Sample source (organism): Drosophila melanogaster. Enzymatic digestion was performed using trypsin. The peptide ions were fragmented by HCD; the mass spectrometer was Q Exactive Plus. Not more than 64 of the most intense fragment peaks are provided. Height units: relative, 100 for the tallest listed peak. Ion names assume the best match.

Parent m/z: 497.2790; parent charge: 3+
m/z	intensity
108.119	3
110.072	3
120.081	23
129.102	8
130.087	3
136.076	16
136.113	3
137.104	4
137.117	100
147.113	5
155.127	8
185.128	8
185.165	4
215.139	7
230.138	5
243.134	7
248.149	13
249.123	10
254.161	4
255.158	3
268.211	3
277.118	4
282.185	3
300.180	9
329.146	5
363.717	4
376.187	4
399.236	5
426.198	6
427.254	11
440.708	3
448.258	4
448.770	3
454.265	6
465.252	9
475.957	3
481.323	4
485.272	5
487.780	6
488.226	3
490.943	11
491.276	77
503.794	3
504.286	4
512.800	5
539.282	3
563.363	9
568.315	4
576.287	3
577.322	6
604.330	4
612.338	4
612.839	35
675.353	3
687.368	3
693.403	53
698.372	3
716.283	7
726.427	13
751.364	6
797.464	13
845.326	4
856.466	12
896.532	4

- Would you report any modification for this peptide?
  Affirmative: a heavy SILAC label on K2, a heavy SILAC label on K9 and a heavy SILAC label on R12.

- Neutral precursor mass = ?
  Take the m/z, subtract 1.00728, multiply what remains by 3, and you get 1488.815 Da.

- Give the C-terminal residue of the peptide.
  R, that is, arginine.

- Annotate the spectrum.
  185.13,y(1)
427.25,y(3)
563.36,y(4)
282.19,y(4)++
726.43,y(5)
363.72,y(5)++
797.46,y(6)
399.24,y(6)++
896.53,y(7)
448.77,y(7)++
512.80,y(8)++
577.32,y(9)++
612.84,y(10)++
454.27,y(11)+++
503.79,y(8)-H2O++
504.29,y(8)-NH3++
568.32,y(9)-H2O++
604.33,y(10)-NH3++
248.15,b(2)-H2O
576.29,b(5)-H2O
675.35,b(6)-H2O
491.28,precursor-H2O+++
329.15,int AEQ
465.25,int K[+8.0142]AEQ
136.08,imm Y

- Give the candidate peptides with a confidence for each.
  EK[+8.0142]AEQVAYK[+8.0142]LER[+10.0083], probability 0.99